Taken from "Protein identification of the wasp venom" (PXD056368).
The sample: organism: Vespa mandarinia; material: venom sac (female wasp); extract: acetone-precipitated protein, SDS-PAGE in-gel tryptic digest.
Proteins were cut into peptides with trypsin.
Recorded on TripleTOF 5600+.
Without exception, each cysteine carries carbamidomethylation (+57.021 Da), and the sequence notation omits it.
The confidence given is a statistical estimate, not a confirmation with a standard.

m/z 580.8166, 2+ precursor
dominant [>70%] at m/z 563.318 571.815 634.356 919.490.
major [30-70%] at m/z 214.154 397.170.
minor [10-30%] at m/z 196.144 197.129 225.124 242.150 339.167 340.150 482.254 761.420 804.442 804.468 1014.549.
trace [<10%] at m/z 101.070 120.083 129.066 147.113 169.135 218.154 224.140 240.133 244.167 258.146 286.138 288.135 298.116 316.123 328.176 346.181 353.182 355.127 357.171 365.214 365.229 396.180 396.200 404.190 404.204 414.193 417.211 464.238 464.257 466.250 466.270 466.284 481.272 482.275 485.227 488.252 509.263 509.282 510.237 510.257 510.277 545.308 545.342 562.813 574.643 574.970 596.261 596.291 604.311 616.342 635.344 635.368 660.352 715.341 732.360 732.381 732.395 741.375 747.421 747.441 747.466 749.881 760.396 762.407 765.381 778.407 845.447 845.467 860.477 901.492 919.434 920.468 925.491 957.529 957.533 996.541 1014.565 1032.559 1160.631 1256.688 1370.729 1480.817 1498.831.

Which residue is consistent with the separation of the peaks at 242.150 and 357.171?
For a gap of 115.021, the match is aspartate (D), with residue mass 115.027.

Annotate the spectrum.
y1 +K at 147.113, y3 +FA at 365.214, y4 +T at 466.270, y5 +P at 563.318, y6 +A at 634.356, y7 +I at 747.441, y8 +G at 804.468, y9 +D at 919.490, y10 +I at 1032.559, b2 +QI at 242.150, b3 +D at 357.171, b4 +G at 414.193, y5-H2O at 545.308, y6-H2O at 616.342, y9-H2O at 901.492, y10-H2O at 1014.565, b2-H2O at 224.140, b2-NH3 at 225.124, b3-H2O at 339.167, b3-NH3 at 340.150, b4-H2O at 396.180, b4-NH3 at 397.170, b5-H2O at 509.263, b5-NH3 at 510.257, b8-H2O at 778.407, b9-H2O at 925.491, a1 at 101.070, a2 at 214.154, precursor-H2O 2+ at 571.815, precursor at 1160.631, internal IDG at 286.138, internal APTF at 417.211, immonium F at 120.083

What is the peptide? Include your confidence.
QIDGIAPTFAK, confident, 99%

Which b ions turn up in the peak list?
b2, b3 and b4.

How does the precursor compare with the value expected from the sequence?
The theoretical m/z is 580.8191, which gives an error of -4.4 ppm.

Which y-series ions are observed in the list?
y1, y3, y4, y5, y6, y7, y8, y9 and y10.